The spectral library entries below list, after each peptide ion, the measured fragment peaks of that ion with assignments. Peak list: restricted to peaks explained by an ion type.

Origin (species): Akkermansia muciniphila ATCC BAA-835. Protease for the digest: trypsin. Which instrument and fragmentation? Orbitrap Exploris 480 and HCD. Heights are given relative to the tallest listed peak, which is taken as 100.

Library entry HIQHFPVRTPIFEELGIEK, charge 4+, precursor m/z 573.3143
964.50 ... 10 "y8"
951.51 ... 6 "b16²⁺"
866.95 ... 13 "b14²⁺ M+1"
866.46 ... 10 "b14²⁺"
817.43 ... 13 "y7"
814.96 ... 67 "y14²⁺ M+1"
814.46 ... 54 "y14²⁺"
805.95 ... 7 "y14-H2O²⁺ M+1"
805.45 ... 5 "y14-H2O²⁺"
802.43 ... 12 "b13²⁺ M+1"
801.93 ... 9 "b13²⁺"
737.91 ... 10 "b12²⁺ M+1"
737.41 ... 9 "b12²⁺"
688.39 ... 12 "y6"
664.38 ... 24 "b11²⁺ M+1"
663.88 ... 21 "b11²⁺"
663.34 ... 6 "b5"
559.35 ... 13 "y5"
516.27 ... 44 "b4"
488.27 ... 11 "a4"
446.26 ... 20 "y4"
379.21 ... 11 "b3"
361.20 ... 12 "b3-H2O"
332.17 ... 10 "b5²⁺"
276.16 ... 12 "y2"
258.64 ... 22 "b4²⁺"
258.14 ... 10 "y2-H2O"
251.15 ... 9 "b2"
223.16 ... 6 "a2"
147.11 ... 11 "y1"
130.09 ... 6 "y1-NH3"
129.10 ... 13 "y1-H2O"
120.08 ... 100 "Imm-F"
110.07 ... 23 "Imm-H"
102.05 ... 15 "Imm-E"
101.07 ... 4 "Imm-Q"
Confidence: confident